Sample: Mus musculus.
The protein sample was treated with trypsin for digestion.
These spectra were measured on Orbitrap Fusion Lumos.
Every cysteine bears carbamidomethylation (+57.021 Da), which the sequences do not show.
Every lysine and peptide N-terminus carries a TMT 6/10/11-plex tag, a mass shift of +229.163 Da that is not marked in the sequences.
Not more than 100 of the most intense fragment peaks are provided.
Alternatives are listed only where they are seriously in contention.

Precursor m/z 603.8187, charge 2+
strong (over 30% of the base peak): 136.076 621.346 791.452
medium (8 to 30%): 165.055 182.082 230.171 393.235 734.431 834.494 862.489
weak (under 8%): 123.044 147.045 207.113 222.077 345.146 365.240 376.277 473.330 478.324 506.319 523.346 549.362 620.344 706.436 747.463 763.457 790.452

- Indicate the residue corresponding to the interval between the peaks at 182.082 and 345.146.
  The separation is 163.064, consistent with tyrosine (Y) at residue mass 163.063.

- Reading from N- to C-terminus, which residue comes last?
  Tyrosine, written Y.

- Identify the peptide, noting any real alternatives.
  {"YLDLGAYY": "confident"}

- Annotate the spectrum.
  136.076 → imm. Y
621.346 → b3
791.452 → b5
734.431 → b4
393.235 → b1
230.171 → tag ion
182.082 → y1
862.489 → b6
834.494 → a6
506.319 → b2
365.240 → a1
345.146 → y2
478.324 → a2
706.436 → a4
763.457 → a5

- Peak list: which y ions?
  y1 and y2.

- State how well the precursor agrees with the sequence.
  From the calculated m/z, 603.8158, an error of +4.7 ppm follows.

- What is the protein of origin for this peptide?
  NADH dehydrogenase [ubiquinone] 1 beta subcomplex subunit 10 (Ndufb10, Q9DCS9), residues 143 to 150.